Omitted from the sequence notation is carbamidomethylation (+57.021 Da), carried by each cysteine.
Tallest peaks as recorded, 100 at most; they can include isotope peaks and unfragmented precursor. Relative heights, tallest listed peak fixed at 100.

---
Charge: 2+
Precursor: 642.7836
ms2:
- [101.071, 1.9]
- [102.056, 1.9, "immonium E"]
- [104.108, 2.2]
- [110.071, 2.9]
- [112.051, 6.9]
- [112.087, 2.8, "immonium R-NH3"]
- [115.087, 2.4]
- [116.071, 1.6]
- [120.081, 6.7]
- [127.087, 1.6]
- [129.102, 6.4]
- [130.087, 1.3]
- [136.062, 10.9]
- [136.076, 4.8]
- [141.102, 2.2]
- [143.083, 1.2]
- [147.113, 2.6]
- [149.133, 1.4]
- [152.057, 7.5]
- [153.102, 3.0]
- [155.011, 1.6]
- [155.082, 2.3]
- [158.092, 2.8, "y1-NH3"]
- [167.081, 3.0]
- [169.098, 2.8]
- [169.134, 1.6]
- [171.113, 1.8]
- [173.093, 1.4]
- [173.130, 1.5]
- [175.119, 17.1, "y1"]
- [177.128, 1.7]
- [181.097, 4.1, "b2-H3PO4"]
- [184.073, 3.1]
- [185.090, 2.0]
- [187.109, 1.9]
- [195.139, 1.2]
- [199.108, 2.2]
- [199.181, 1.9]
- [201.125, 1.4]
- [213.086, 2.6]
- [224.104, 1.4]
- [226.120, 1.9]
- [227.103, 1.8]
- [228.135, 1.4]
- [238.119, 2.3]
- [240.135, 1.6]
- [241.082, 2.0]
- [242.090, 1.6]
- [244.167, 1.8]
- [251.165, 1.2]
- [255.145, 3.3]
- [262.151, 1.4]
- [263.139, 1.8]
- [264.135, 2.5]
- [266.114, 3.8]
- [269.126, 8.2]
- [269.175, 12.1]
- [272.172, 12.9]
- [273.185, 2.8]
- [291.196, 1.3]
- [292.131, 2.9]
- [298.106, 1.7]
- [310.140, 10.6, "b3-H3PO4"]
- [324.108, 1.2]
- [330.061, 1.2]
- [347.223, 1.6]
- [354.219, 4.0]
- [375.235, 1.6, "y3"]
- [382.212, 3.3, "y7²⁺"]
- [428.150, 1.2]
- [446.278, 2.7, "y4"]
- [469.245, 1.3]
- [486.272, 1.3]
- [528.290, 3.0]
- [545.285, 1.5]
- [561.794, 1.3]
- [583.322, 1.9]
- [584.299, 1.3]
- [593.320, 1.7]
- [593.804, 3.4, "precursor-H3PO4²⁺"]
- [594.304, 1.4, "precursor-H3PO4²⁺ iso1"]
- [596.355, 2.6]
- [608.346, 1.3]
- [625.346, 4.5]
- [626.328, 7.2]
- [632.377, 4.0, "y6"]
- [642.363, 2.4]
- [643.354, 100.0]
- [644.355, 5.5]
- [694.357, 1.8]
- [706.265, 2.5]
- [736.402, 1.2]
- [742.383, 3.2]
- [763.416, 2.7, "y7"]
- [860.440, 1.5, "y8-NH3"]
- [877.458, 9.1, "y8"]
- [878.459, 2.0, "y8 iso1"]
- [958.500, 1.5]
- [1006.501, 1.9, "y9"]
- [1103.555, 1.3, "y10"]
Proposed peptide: T[+79.9663]PENMSVASLR
Assignment confidence: confident
Runners-up: none found
Mods: phosphorylation on T1
Formula: C49H86N15O21PS
Theoretical neutral mass: 1283.5581 Da
Precursor error: -4.2 ppm
Explained intensity: 18%
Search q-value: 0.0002
Taxon: Neurospora crassa

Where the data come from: The sample was sourced from Neurospora crassa. Protease: trypsin. Run on Q Exactive.